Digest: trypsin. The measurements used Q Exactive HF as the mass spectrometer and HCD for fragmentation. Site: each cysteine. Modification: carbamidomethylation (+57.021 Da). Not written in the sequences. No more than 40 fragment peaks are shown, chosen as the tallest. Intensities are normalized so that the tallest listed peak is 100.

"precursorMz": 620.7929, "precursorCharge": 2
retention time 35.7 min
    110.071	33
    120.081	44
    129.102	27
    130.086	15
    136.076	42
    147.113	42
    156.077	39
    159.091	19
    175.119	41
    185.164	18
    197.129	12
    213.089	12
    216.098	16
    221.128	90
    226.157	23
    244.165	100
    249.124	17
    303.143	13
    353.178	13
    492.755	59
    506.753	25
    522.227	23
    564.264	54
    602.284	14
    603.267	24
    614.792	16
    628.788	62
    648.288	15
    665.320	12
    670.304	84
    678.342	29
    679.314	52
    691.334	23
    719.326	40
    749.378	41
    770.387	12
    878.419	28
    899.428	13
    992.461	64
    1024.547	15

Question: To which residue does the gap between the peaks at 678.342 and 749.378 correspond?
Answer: The gap is 71.036, which matches alanine (A), residue mass 71.037.

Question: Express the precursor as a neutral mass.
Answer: 1239.571 Da, found by subtracting 1.00728 from the m/z and multiplying the difference by 2.

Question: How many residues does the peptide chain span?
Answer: The peptide is 10 residues long.

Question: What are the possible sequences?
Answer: TFNEACLMVR
Match confidence: 0.99

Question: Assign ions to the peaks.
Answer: Imm-F 120.081, y1 175.119, a2 221.128, b2 249.124, y5 678.342, y6 749.378, y7 878.419, y8 992.461

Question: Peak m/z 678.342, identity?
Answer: m/z 678.342 is y5: the last 5 residues (CLMVR), charge 1+.